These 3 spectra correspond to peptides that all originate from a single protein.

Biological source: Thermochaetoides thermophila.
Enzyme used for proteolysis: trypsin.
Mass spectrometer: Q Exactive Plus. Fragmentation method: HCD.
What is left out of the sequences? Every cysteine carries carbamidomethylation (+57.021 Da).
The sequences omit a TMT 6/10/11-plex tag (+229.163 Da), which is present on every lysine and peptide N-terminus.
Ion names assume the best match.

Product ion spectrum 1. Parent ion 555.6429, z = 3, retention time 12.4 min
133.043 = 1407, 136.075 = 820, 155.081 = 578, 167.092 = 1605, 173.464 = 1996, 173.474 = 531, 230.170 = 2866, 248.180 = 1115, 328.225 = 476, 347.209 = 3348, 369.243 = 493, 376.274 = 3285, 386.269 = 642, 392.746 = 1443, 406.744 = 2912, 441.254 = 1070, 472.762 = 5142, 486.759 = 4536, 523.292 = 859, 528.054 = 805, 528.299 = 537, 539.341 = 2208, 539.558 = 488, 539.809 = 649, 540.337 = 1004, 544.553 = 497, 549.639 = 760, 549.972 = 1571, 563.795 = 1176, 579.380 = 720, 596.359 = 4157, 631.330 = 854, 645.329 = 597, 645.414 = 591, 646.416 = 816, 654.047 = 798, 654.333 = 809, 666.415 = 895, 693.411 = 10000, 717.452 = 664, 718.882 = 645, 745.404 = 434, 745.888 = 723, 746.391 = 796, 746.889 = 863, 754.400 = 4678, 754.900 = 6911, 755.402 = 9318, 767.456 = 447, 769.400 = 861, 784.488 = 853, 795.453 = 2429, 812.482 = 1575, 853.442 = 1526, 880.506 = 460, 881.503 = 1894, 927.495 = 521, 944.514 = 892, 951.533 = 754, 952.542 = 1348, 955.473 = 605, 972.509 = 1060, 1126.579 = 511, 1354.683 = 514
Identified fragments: 133.043 immonium C(cam), 136.075 immonium Y, 155.081 int PG, 230.170 intact tag, 347.209 y4 2+, 376.274 y1, 386.269 b1, 406.744 b5 2+, 486.759 b6 2+, 539.341 y2, 549.639 precursor-H2O 3+, 549.972 precursor-NH3 3+, 563.795 b8 2+, 579.380 b3-NH3, 596.359 y3, 631.330 y9-H2O 2+, 645.329 b9 2+, 666.415 b4-NH3, 693.411 y4, 784.488 a5, 795.453 b5-NH3, 812.482 b5, 853.442 y5, 944.514 a6, 972.509 b6, 1126.579 b8
ID: RPLSECPGYK
Conf.: 99%

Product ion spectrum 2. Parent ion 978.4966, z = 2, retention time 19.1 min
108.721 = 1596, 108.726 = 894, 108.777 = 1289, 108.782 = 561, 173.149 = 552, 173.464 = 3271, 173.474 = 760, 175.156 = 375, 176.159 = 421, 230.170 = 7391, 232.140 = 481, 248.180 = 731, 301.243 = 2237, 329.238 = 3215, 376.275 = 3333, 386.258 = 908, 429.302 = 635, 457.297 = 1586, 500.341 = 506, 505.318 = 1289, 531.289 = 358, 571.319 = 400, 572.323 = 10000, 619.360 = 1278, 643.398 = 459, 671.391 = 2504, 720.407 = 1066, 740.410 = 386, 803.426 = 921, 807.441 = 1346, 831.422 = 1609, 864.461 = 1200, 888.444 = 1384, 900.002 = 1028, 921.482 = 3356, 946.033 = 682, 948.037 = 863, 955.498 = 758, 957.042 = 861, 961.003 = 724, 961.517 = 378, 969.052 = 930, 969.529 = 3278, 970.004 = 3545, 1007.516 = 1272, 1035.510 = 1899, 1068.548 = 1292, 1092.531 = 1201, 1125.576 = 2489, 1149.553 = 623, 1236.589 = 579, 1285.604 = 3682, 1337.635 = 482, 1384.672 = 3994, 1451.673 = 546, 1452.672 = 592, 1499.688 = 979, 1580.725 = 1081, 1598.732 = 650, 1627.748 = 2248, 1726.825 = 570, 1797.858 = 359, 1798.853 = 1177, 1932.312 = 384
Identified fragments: 230.170 intact tag, 301.243 a1, 329.238 b1, 376.275 y1, 386.258 b2, 429.302 a3, 457.297 b3, 505.318 y2, 572.323 b4, 619.360 y3, 643.398 a5, 671.391 b5, 720.407 y4, 803.426 a6, 807.441 y5, 831.422 b6, 864.461 y6, 888.444 b7, 921.482 y7, 1007.516 a8, 1035.510 b8, 1068.548 y8, 1092.531 b9, 1125.576 y9, 1149.553 b10, 1236.589 b11, 1285.604 y10, 1337.635 b12, 1384.672 y11, 1451.673 b13, 1452.672 b13 13C, 1499.688 y12, 1580.725 b14, 1627.748 y14
ID: VGADVCGFGGSTNEK
Conf.: 99%

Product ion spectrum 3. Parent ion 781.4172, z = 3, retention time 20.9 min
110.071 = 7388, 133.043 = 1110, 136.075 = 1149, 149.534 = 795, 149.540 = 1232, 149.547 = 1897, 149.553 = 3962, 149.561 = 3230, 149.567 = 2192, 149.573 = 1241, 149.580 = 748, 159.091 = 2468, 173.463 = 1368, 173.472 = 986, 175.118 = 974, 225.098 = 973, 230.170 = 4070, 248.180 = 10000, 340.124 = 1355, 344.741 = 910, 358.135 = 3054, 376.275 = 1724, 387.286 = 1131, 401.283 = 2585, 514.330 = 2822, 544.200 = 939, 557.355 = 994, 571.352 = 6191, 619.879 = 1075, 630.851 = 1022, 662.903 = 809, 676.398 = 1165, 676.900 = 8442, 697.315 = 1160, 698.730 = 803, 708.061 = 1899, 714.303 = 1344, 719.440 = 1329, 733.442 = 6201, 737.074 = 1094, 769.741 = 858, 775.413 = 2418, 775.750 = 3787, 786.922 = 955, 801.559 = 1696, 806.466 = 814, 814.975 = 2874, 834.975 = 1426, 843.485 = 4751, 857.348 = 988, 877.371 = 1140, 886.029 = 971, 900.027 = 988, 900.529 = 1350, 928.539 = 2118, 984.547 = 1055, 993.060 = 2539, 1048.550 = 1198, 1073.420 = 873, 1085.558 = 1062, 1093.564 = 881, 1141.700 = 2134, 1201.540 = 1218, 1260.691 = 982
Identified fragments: 110.071 immonium H, 136.075 immonium Y, 225.098 int HS, 230.170 intact tag, 340.124 y3-H2O, 344.741 b2 2+, 358.135 y3, 401.283 b3 2+, 514.330 b5 2+, 544.200 y5, 571.352 b6 2+, 619.879 b7 2+, 676.900 b8 2+, 714.303 y7, 733.442 b9 2+, 775.413 precursor-H2O 3+, 775.750 precursor-H2O 3+ 13C, 801.559 b3, 806.466 b10-NH3 2+, 814.975 b10 2+, 834.975 b11-NH3 2+, 843.485 b11 2+, 877.371 y8, 900.027 b12 2+, 900.529 b12 2+ 13C, 928.539 b13 2+, 984.547 b14-NH3 2+, 993.060 b14 2+, 1141.700 b6, 1201.540 y11
ID: TKLPENPNLYGLGEHSD
Conf.: 99%

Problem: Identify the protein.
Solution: Probable alpha/beta-glucosidase agdC (CTHT_0050770, G0SD45, Chaetomium thermophilum).

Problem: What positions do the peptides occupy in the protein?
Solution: RPLSECPGYK (35-44), TKLPENPNLYGLGEHSD (163-179), VGADVCGFGGSTNEK (647-661).

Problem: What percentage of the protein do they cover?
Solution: Out of 926 residues, 42; that is 5%.